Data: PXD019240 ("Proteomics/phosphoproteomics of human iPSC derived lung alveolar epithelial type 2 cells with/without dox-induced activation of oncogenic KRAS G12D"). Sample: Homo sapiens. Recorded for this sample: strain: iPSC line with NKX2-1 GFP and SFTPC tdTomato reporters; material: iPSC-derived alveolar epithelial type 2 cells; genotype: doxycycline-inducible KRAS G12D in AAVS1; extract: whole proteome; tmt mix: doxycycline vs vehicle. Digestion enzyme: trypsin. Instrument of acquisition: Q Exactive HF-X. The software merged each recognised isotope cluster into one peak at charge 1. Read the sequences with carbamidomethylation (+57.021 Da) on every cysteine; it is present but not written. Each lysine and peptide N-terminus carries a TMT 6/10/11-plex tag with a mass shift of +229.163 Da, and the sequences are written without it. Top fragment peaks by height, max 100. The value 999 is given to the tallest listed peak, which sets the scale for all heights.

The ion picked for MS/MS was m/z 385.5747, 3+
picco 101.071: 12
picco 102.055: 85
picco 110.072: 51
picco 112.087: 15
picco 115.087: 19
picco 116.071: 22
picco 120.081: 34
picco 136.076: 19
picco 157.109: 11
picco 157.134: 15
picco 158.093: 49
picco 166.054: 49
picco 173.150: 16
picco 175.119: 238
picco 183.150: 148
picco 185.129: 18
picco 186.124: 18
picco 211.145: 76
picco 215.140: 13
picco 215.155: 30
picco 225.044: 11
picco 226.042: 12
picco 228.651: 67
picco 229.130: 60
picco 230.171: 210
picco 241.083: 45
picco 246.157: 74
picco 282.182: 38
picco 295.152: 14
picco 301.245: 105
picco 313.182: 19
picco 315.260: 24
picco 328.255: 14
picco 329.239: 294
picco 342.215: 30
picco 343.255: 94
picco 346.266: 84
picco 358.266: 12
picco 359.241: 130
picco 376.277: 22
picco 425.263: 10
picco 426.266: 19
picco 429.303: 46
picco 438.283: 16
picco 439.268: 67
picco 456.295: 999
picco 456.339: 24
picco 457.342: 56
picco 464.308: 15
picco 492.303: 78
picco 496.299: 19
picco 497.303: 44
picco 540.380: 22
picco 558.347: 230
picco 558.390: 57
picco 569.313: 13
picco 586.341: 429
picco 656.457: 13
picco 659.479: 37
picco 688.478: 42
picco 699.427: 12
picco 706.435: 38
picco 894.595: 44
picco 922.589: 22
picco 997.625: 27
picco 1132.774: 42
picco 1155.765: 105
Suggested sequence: VQELPLAR
Posterior probability: 99%
Close rivals: none
Mods: only the fixed ones
Formula: C49[13C]4H92N13[15N]O14
Monoisotopic mass: 1153.7022 Da
Precursor error: +0.1 ppm
Matched intensity: 72%
Cleavages seen: 6 of 7
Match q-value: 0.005
Taxon: Homo sapiens
Measured neutral mass: 1153.702 Da
Ions assigned: 101.071 [Imm-Q] | 102.055 [Imm-E] | 112.087 [Imm-R-NH3] | 157.109 [y1-H2O+] | 157.134 [internal LA-CO] | 158.093 [y1-NH3+] | 175.119 [y1+] | 183.150 [internal LP-CO] | 185.129 [internal LA] | 211.145 [internal LP] | 228.651 [y4++] | 229.130 [y2-NH3+] | 230.171 [whole tag] | 246.157 [y2+] | 282.182 [internal PLA] | 301.245 [a1+] | 329.239 [b1+] | 342.215 [y3-NH3+] | 359.241 [y3+] | 429.303 [a2+] | 438.283 [y4-H2O+] | 439.268 [y4-NH3+] | 456.295 [y4+] | 558.347 [a3+] | 569.313 [b3-NH3+] | 586.341 [b3+] | 699.427 [b4+]